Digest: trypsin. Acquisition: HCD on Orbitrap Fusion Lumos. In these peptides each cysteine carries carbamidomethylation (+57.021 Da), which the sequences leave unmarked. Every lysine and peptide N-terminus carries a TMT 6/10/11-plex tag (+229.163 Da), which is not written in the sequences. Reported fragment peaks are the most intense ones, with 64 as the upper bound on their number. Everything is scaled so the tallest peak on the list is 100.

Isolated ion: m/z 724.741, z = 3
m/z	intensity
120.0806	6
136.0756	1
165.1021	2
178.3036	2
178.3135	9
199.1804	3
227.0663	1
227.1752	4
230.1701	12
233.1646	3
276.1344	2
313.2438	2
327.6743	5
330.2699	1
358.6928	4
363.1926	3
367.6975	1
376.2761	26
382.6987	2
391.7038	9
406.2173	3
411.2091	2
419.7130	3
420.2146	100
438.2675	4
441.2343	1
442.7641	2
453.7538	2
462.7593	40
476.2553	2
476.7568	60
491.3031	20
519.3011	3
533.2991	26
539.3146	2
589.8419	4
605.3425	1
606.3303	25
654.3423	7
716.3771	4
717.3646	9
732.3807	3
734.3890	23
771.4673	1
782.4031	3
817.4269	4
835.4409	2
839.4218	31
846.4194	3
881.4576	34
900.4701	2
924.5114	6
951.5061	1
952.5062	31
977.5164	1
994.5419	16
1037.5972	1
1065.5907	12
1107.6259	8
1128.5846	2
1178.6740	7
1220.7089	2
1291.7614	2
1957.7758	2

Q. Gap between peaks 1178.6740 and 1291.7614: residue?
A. Taking the difference yields 113.0874, in agreement with leucine or isoleucine (L/I), residue mass 113.0841.

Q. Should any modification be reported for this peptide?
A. No modifications to list.

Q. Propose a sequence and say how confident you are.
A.
1. AHTDAGGIILLFQDDK, 0.90
2. AHTDAGGLILLFQDDK, 0.05
The I/L forms fit the peaks equally well.

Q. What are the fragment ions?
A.
b7^2 420.2146
b8^2 476.7568
y5 881.4576
b7 839.4218
b8 952.5062
y1 376.2761
b9^2 533.2991
y3 606.3303
y4 734.3890
y2 491.3031
y6 994.5419
tag ion 230.1701
b9 1065.5907
b6^2 391.7038
y4-17 717.3646
y7 1107.6259
b10 1178.6740
b4 654.3423
imm. F 120.0806
a8 924.5114
b4^2 327.6743
int II 227.1752
b10^2 589.8419
y4-18 716.3771
y4-18^2 358.6928
b2 438.2675
int II-28 199.1804
b5^2 363.1926
b6 782.4031
b6-18^2 382.6987
int FQ 276.1344
b7-18^2 411.2091
y8 1220.7089
b3 539.3146
b11 1291.7614
y6-17 977.5164
y5^2 441.2343
a9 1037.5972
y4^2 367.6975